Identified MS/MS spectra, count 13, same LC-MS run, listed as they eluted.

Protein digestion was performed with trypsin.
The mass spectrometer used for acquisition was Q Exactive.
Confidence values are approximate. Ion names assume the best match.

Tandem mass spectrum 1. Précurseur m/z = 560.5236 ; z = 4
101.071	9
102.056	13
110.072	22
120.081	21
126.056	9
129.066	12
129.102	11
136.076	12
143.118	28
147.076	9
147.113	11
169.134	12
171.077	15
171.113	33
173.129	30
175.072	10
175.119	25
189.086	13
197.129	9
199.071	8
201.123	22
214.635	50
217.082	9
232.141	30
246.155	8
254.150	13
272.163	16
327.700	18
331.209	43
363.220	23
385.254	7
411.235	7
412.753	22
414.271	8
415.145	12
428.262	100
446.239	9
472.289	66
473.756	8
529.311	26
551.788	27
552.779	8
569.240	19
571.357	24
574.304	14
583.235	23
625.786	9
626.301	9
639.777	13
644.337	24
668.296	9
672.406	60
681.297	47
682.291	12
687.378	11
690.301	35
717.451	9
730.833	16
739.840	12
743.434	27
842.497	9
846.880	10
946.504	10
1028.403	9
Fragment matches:
- y1, 175.119
- y2, 232.141
- y3, 331.209
- y4, 428.262
- y4²⁺, 214.635
- y5, 529.311
- y6, 644.337
- b2, 217.082
- y4-NH3, 411.235
- b2-H2O, 199.071
- b4-H2O, 415.145
- b9-H2O, 1028.403
- b10-H2O²⁺, 583.235
- b11-H2O²⁺, 639.777
- b12-H2O²⁺, 690.301
- b13-H2O²⁺, 739.840
- b15-H2O²⁺, 846.880
- a1, 102.056
- a2, 189.086
- internal-PVG, 254.150
- Imm-Q, 101.071
- Imm-H, 110.072
- Imm-Y, 136.076
Peptide matches:
* ESDTYQHGQHLTVVDTPVGR: strong, 90%

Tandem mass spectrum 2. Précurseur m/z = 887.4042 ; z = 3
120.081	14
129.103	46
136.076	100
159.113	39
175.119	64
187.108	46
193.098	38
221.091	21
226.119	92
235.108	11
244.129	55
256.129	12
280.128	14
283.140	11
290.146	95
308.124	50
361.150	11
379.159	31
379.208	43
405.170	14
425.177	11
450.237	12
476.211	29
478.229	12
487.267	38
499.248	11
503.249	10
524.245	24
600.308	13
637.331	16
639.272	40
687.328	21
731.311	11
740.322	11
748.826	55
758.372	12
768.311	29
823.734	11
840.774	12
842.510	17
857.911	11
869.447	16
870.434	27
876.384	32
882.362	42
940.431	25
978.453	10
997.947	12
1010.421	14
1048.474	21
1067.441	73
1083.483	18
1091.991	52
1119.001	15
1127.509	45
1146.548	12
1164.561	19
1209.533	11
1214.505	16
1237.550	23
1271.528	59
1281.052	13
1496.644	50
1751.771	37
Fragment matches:
- y1, 175.119
- y2, 290.146
- y3, 405.170
- y4, 476.211
- y5, 639.272
- y6, 768.311
- y7, 882.362
- y8, 1010.421
- y9, 1067.441
- y10, 1214.505
- y11, 1271.528
- y13, 1496.644
- y13²⁺, 748.826
- y16, 1751.771
- y16²⁺, 876.384
- y17²⁺, 940.431
- y18²⁺, 997.947
- y19²⁺, 1048.474
- y20²⁺, 1091.991
- y21²⁺, 1127.509
- y23²⁺, 1237.550
- y24²⁺, 1281.052
- b2, 187.108
- b3, 244.129
- b5, 478.229
- b12, 1164.561
- y13-NH3²⁺, 740.322
- y20-NH3²⁺, 1083.483
- y21-NH3²⁺, 1119.001
- b3-H2O, 226.119
- b12-H2O, 1146.548
- a2, 159.113
- a5, 450.237
- internal-GY-CO, 193.098
- internal-GY, 221.091
- internal-YA, 235.108
- internal-PGT, 256.129
- internal-PQG, 283.140
- internal-SGY, 308.124
- internal-SGYA, 379.159
- Imm-F, 120.081
- Imm-Y, 136.076
Peptide matches:
* VSGYASTDKPGTPQGFGQNEYADDR: very strong, 99%

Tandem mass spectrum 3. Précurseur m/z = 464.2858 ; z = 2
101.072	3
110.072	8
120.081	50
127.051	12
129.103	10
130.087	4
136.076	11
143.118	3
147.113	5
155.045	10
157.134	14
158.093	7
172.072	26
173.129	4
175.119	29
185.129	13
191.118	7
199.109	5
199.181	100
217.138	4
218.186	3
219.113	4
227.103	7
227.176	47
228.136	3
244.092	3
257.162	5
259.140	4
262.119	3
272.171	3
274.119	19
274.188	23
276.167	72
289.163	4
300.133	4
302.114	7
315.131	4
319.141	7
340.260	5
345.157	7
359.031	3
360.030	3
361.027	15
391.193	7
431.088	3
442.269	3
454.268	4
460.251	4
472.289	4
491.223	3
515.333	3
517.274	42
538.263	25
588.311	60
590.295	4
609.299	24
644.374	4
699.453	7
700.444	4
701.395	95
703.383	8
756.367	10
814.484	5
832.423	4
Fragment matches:
- y1, 175.119
- y2, 274.188
- y4, 460.251
- y5, 517.274
- y5²⁺, 259.140
- y6, 588.311
- y7, 701.395
- y8, 814.484
- b2, 227.176
- b3, 340.260
- y1-NH3, 158.093
- y2-NH3, 257.162
- a2, 199.181
- internal-LA-CO, 157.134
- internal-LA, 185.129
- internal-GGE, 244.092
- internal-AGGE, 315.131
Peptide matches:
* LILAGGEVR: very strong, 99%

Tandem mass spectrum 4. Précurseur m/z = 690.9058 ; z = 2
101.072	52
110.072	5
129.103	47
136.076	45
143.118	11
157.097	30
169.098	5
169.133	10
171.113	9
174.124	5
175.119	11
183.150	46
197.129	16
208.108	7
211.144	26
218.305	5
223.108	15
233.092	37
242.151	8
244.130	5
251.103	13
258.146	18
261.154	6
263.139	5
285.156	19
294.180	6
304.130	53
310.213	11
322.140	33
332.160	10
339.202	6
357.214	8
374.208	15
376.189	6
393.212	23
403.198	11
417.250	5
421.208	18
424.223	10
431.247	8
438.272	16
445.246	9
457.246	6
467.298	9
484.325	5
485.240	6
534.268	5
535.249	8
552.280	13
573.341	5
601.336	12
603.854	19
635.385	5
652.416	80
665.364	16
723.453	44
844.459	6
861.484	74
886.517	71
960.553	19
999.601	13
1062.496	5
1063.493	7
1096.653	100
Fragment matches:
- y1, 175.119
- y4, 484.325
- y6, 652.416
- y7, 723.453
- y8, 886.517
- y9, 999.601
- y10, 1096.653
- b2, 157.097
- b3, 285.156
- y4-NH3, 467.298
- y6-NH3, 635.385
- a2, 129.103
- internal-PIV, 310.213
- internal-YAP, 332.160
- internal-QPI, 339.202
- internal-PIY, 374.208
- internal-YAPA, 403.198
- internal-VQPI, 438.272
- internal-PIYA, 445.246
- Imm-Q, 101.072
- Imm-Y, 136.076
Peptide matches:
* GVQPIYAPAPIVR: very strong, 99%

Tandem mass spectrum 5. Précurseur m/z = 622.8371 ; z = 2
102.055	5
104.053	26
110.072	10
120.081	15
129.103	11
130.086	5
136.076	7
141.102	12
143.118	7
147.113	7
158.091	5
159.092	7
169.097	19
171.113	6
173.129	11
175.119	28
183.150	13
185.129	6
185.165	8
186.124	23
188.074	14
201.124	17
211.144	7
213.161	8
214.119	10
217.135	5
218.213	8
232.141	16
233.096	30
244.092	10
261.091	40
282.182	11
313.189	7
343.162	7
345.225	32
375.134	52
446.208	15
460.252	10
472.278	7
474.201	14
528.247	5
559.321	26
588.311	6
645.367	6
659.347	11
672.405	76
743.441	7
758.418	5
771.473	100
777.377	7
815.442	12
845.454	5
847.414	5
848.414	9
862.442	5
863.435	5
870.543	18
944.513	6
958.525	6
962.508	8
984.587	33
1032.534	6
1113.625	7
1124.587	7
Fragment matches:
- y1, 175.119
- y3, 345.225
- y4, 460.252
- y5, 559.321
- y6, 672.405
- y7, 771.473
- y8, 870.543
- y9, 984.587
- y10, 1113.625
- b2, 261.091
- b3, 375.134
- b4, 474.201
- y1-NH3, 158.091
- a2, 233.096
- a4, 446.208
- internal-AV-CO, 143.118
- internal-AV, 171.113
- internal-VI-CO, 185.165
- internal-NV-CO, 186.124
- internal-VI, 213.161
- internal-NV, 214.119
- internal-EN, 244.092
- internal-NVV, 313.189
- internal-ENV, 343.162
- Imm-E, 102.055
- Imm-M, 104.053
Peptide matches:
* MENVVIVDAVR: very strong, 99%

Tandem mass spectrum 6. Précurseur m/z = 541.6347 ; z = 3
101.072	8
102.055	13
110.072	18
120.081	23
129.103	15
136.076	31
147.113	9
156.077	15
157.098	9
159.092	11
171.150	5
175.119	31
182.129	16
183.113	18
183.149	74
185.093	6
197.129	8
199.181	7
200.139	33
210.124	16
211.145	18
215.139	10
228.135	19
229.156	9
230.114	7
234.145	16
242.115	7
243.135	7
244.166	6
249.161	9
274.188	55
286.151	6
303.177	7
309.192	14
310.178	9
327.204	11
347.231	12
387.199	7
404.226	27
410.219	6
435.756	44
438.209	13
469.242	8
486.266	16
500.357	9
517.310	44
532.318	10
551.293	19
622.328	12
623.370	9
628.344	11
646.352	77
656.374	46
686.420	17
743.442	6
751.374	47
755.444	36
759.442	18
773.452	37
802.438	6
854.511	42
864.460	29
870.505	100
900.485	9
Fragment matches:
- y1, 175.119
- y2, 303.177
- y3, 404.226
- y4, 517.310
- y5, 646.352
- y6, 759.442
- b4, 438.209
- b5, 551.293
- b6, 622.328
- b7, 751.374
- b8, 864.460
- y2-NH3, 286.151
- y3-NH3, 387.199
- y5-H2O, 628.344
- y7-H2O, 854.511
- Imm-Q, 101.072
- Imm-E, 102.055
- Imm-H, 110.072
Peptide matches:
* ATQHIAEIIEITQR: very strong, 99%
Apparently also in the isolation window: QVVVGLPDVR [z=2] - b2 228.135, y2 274.188, b3 327.204, y4 486.266, y6 656.374, y7 755.444

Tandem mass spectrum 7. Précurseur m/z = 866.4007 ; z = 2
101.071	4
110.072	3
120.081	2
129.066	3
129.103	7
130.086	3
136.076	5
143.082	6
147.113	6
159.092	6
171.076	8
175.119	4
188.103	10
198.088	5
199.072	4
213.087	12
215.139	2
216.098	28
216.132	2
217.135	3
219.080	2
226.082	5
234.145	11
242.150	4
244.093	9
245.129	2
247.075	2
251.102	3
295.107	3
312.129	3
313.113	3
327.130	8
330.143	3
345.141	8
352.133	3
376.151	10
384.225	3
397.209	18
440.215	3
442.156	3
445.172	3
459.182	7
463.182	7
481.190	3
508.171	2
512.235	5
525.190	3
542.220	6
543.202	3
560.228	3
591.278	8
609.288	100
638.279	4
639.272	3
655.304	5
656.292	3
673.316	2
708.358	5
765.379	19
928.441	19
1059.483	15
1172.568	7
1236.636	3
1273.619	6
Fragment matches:
- y1, 147.113
- y2, 234.145
- y3, 397.209
- y4, 512.235
- y5, 609.288
- y6, 708.358
- y7, 765.379
- y8, 928.441
- y9, 1059.483
- y10, 1172.568
- y11, 1273.619
- b2, 216.098
- b3, 330.143
- b4, 459.182
- b5, 560.228
- b6, 673.316
- y1-H2O, 129.103
- y1-NH3, 130.086
- y2-H2O, 216.132
- y5-H2O, 591.278
- b2-H2O, 198.088
- b2-NH3, 199.072
- b3-H2O, 312.129
- b3-NH3, 313.113
- b4-NH3, 442.156
- b5-H2O, 542.220
- b5-NH3, 543.202
- b6-H2O, 655.304
- b6-NH3, 656.292
- a2, 188.103
- internal-PD, 213.087
- internal-TL, 215.139
- internal-NE-H2O, 226.082
- internal-NE, 244.093
- internal-YS, 251.102
- internal-TNE-H2O, 327.130
- internal-TNE, 345.141
- internal-MYG, 352.133
- internal-PDY, 376.151
- internal-PDYS, 463.182
- Imm-Y, 136.076
Peptide matches:
* NTNETLMYGVPDYSK: very strong, 98%

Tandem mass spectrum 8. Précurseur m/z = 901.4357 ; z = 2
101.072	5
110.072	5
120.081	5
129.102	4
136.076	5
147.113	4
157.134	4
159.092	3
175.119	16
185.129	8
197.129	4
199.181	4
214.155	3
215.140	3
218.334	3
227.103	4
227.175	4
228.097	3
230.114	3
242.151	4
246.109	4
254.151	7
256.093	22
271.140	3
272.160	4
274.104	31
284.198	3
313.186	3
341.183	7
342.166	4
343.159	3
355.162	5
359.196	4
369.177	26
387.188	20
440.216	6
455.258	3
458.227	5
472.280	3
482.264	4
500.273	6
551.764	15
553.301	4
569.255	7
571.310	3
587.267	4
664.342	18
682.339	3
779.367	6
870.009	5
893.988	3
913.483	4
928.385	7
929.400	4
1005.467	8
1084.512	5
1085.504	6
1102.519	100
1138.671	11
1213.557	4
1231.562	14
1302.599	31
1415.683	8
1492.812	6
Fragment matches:
- y1, 175.119
- y5, 664.342
- y6, 779.367
- y8, 1005.467
- y9, 1102.519
- y9²⁺, 551.764
- y10, 1231.562
- y11, 1302.599
- y12, 1415.683
- b3, 274.104
- b4, 387.188
- b5, 500.273
- b6, 571.310
- y9-H2O, 1084.512
- y10-H2O, 1213.557
- b3-H2O, 256.093
- b4-H2O, 369.177
- b5-H2O, 482.264
- b6-H2O, 553.301
- b7-H2O, 682.339
- a3, 246.109
- a4, 359.196
- a5, 472.280
- internal-IA-CO, 157.134
- internal-IA, 185.129
- internal-TL-H2O, 197.129
- internal-LI-CO, 199.181
- internal-TL, 215.140
- internal-EP, 227.103
- internal-LI, 227.175
- internal-GTL-H2O, 254.151
- internal-GTL, 272.160
- internal-QVD, 343.159
- Imm-Q, 101.072
- Imm-F, 120.081
Peptide matches:
* DGTLIAEPPEDFQVDR: very strong, 99%

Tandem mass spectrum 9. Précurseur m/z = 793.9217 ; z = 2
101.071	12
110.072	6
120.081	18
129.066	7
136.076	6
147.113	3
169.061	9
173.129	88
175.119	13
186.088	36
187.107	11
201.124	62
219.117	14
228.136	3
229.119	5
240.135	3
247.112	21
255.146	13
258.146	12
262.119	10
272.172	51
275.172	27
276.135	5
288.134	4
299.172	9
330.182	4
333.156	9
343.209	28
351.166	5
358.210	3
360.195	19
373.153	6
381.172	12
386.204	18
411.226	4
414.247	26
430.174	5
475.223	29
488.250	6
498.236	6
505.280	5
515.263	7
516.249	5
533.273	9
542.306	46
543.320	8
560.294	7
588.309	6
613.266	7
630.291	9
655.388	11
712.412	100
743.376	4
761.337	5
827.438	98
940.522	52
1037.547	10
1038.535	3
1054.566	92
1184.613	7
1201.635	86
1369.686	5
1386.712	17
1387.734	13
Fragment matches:
- y1, 175.119
- y2, 272.172
- y3, 343.209
- y4, 414.247
- y5, 542.306
- y6, 655.388
- y7, 712.412
- y8, 827.438
- y9, 940.522
- y10, 1054.566
- y11, 1201.635
- y13, 1386.712
- b2, 201.124
- b3, 258.146
- b4, 386.204
- b5, 533.273
- y2-NH3, 255.146
- y10-NH3, 1037.547
- y11-NH3, 1184.613
- y13-NH3, 1369.686
- b3-H2O, 240.135
- b5-H2O, 515.263
- b5-NH3, 516.249
- b6-NH3, 630.291
- b7-NH3, 743.376
- a2, 173.129
- a4, 358.210
- a5, 505.280
- internal-GQ, 186.088
- internal-NL, 228.136
- internal-LD, 229.119
- internal-FN, 262.119
- internal-QF, 276.135
- internal-LGQ, 299.172
- internal-GQF, 333.156
- Imm-Q, 101.071
- Imm-F, 120.081
Peptide matches:
* SLGQFNLDGIQAAPR: very strong, 99%

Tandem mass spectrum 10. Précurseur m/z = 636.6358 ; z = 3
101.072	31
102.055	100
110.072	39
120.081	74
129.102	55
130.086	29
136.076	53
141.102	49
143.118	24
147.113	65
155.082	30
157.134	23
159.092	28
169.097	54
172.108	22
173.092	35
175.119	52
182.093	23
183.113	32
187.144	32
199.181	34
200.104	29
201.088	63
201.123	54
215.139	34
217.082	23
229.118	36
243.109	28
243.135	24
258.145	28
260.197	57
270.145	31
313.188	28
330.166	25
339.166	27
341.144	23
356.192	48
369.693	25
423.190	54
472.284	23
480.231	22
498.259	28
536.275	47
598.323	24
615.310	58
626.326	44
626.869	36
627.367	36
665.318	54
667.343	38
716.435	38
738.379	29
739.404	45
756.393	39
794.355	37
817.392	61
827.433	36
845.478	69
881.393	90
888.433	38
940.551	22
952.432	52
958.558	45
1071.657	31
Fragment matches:
- y1, 147.113
- y3, 423.190
- y4, 536.275
- y5, 665.318
- y6, 794.355
- y7, 881.393
- y8, 952.432
- b2, 243.109
- b3, 356.192
- b5, 598.323
- b7, 756.393
- b8, 827.433
- y1-H2O, 129.102
- y1-NH3, 130.086
- y2-H2O, 258.145
- y7-CH4SO, 817.392
- y8-CH4SO, 888.433
- b3-NH3, 339.166
- b6-H2O, 667.343
- b7-H2O, 738.379
- a1, 101.072
- internal-IES, 330.166
- Imm-E, 102.055
Peptide matches:
* QNLIESAAEASEELM[+15.9949]EK: very strong, 99%

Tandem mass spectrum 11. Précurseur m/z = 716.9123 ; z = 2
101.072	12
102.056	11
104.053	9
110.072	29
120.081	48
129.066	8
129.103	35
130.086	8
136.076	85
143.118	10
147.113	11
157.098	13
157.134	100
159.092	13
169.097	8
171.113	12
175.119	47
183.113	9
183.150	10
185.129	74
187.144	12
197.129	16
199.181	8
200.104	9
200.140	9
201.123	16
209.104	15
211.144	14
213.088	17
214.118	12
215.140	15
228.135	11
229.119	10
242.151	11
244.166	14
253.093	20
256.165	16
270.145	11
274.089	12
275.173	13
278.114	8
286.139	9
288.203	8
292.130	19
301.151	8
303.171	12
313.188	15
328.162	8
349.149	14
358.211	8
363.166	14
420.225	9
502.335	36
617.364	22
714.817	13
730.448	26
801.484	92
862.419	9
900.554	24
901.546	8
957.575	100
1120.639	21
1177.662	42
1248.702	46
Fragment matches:
- y1, 175.119
- y2, 288.203
- y4, 502.335
- y5, 617.364
- y6, 730.448
- y7, 801.484
- y8, 900.554
- y9, 957.575
- y10, 1120.639
- y11, 1177.662
- y12, 1248.702
- b2, 185.129
- b3, 256.165
- b4, 313.188
- a2, 157.134
- internal-AG-CO, 101.072
- internal-AG, 129.066
- internal-GV-CO, 129.103
- internal-VA-CO, 143.118
- internal-GV, 157.098
- internal-VA, 171.113
- internal-LT-CO, 187.144
- internal-LT-H2O, 197.129
- internal-LD-CO, 201.123
- internal-LT, 215.140
- internal-GVA, 228.135
- internal-LD, 229.119
- internal-IAG, 242.151
- internal-GYG, 278.114
- internal-AGY, 292.130
- internal-AGYG, 349.149
- Imm-Y, 136.076
Peptide matches:
* AIAGYGVALDLTLR: very strong, 99%

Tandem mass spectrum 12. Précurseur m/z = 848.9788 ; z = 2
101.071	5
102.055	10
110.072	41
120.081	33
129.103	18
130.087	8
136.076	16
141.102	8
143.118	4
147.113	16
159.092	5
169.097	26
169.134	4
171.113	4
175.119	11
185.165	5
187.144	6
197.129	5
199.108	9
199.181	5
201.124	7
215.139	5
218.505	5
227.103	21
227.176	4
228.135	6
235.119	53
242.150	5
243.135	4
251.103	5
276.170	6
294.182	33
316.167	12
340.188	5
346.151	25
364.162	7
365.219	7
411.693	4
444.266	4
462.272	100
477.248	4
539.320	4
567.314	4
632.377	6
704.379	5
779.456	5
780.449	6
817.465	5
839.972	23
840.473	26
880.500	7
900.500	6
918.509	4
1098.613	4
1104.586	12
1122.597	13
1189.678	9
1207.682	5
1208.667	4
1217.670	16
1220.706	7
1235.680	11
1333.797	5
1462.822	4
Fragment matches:
- y1, 147.113
- y2, 294.182
- y3, 365.219
- y4, 462.272
- y6, 632.377
- y7, 779.456
- y8, 880.500
- y12, 1220.706
- y13, 1333.797
- y14, 1462.822
- y15²⁺, 780.449
- b2, 235.119
- b3, 364.162
- b4, 477.248
- b7, 704.379
- b8, 817.465
- b9, 918.509
- b11, 1122.597
- b12, 1235.680
- y1-H2O, 129.103
- y1-NH3, 130.087
- y2-H2O, 276.170
- b3-H2O, 346.151
- b9-H2O, 900.500
- b11-H2O, 1104.586
- b12-H2O, 1217.670
- a12, 1207.682
- precursor-H2O²⁺, 839.972
- precursor-NH3²⁺, 840.473
- internal-PA-CO, 141.102
- internal-IG-CO, 143.118
- internal-PA, 169.097
- internal-IG, 171.113
- internal-LT-CO, 187.144
- internal-LT-H2O, 197.129
- internal-PE-CO, 199.108
- internal-LL-CO, 199.181
- internal-LT, 215.139
- internal-PE, 227.103
- internal-LL, 227.176
- internal-IGG, 228.135
- internal-EI, 243.135
- internal-PAF, 316.167
- internal-PEI, 340.188
- internal-PEIGGL, 567.314
- Imm-E, 102.055
- Imm-H, 110.072
- Imm-F, 120.081
Peptide matches:
* HPEIGGLLTFGIPAFK: very strong, 99%

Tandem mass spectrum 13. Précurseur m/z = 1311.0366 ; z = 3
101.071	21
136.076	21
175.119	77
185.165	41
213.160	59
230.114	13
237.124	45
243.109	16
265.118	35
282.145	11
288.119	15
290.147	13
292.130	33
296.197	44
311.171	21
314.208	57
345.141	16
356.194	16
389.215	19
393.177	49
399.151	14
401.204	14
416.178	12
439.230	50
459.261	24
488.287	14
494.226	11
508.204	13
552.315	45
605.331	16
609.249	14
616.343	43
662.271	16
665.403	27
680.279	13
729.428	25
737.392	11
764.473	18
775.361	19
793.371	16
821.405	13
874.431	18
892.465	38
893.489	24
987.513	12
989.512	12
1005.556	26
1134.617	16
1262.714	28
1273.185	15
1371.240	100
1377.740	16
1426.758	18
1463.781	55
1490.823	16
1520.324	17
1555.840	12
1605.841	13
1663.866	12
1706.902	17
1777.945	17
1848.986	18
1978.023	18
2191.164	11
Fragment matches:
- y1, 175.119
- y2, 290.147
- y3, 389.215
- y4, 488.287
- y6, 616.343
- y7, 729.428
- y10, 1134.617
- y11, 1262.714
- y12, 1377.740
- y13, 1490.823
- y14, 1605.841
- y15, 1706.902
- y16, 1777.945
- y17, 1848.986
- y18, 1978.023
- y18²⁺, 989.512
- y23²⁺, 1273.185
- y25²⁺, 1371.240
- y29²⁺, 1555.840
- y31²⁺, 1663.866
- b2, 213.160
- b3, 314.208
- b5, 605.331
- b7, 821.405
- y26-NH3²⁺, 1426.758
- b3-H2O, 296.197
- b4-H2O, 459.261
- b8-H2O, 874.431
- b9-H2O, 987.513
- a2, 185.165
- internal-QT, 230.114
- internal-TY-CO, 237.124
- internal-NQ, 243.109
- internal-TY, 265.118
- internal-TDA, 288.119
- internal-YQ, 292.130
- internal-PVN, 311.171
- internal-QTD, 345.141
- internal-NQI, 356.194
- internal-TYQ, 393.177
- internal-TDAL, 401.204
- internal-QTDA, 416.178
- internal-QPVN, 439.230
- internal-TYQT, 494.226
- internal-YQTD, 508.204
- internal-PVNQI, 552.315
- internal-PVNQIL, 665.403
- Imm-Q, 101.071
- Imm-Y, 136.076
Peptide matches:
* LVTYQTDALGQPVNQILVEAATDIDKELYLGAVVDR: very strong, 99%